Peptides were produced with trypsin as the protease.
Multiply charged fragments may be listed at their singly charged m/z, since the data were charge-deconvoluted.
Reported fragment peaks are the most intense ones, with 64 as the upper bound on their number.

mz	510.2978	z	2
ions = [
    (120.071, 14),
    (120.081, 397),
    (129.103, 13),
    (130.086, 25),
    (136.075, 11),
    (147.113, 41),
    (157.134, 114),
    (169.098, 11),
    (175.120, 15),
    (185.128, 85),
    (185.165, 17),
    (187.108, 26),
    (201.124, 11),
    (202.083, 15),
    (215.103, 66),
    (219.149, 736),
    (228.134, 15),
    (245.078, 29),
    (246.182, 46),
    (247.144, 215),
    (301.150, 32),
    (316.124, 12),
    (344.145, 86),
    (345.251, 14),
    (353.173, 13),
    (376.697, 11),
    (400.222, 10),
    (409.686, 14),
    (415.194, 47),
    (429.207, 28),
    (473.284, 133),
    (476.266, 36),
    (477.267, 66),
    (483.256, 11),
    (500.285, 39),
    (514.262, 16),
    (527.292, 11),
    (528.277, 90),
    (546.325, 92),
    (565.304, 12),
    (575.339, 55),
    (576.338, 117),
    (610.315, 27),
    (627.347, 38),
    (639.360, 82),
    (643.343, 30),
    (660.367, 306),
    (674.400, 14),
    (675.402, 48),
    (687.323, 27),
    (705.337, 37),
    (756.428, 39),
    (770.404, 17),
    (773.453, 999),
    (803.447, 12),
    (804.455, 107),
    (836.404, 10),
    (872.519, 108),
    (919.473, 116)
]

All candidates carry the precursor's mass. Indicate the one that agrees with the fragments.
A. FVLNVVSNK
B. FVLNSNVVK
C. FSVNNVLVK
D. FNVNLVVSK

Choice B (FVLNSNVVK).

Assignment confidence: 99%
Marked peaks:
y1 147.113
y2 246.182
y3 345.251
y5 546.325
y6 660.367
y7 773.453
y8 872.519
b2 247.144
y1-H2O 129.103
y1-NH3 130.086
y6-NH3 643.343
y7-NH3 756.428
a2 219.149
internal NS 202.083
internal LN 228.134
internal SNV 301.150
internal NSN 316.124
internal SNVV 400.222
internal NSNV 415.194
internal LNSN 429.207
Imm-F 120.081